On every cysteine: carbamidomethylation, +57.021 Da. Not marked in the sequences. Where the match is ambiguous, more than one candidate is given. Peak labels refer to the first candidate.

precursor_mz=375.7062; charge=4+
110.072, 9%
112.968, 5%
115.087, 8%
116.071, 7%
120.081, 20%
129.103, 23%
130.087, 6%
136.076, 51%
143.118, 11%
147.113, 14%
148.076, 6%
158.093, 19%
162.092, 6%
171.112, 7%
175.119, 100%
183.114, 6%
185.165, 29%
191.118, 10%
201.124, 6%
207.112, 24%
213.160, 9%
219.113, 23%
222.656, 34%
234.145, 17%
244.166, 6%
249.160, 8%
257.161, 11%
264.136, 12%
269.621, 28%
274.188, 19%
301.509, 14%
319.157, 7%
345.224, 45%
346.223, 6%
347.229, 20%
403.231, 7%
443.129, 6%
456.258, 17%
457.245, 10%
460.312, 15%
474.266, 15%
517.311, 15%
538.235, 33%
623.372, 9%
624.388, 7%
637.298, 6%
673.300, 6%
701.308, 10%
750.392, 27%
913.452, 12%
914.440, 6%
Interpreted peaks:
imm(H) 110.072
imm(Y) 136.076
internal AV-CO 143.118
y1-NH3 158.093
internal AV 171.112
y1 175.119
a2 185.165
b2 213.160
y2-NH3 257.161
y2 274.188
y3 345.224
y4-H2O 456.258
y4-NH3 457.245
y4 474.266
internal HRED 538.235
b6 750.392
b7 913.452
ID: LVHREDYIEAVR
Certainty: 80%
Runners-up: LVHREDYLEAVR (15%)

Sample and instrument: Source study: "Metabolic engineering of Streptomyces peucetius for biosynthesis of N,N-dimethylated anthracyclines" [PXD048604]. Sample: Streptomyces peucetius subsp. caesius. The industrial Streptomyces peucetius strain G001 was engineered with aclarubicin and rhodomycin pathway genes and a dnrS deletion to produce N,N-dimethylated anthracyclines. Label-free quantitative proteomics of the engineered strain MAG304, grown in E1 medium and harvested after 2, 3 or 4 days, was used to check whether the P450 DoxA is abundant enough. The digest was prepared with trypsin. These are HCD spectra acquired on Q Exactive HF.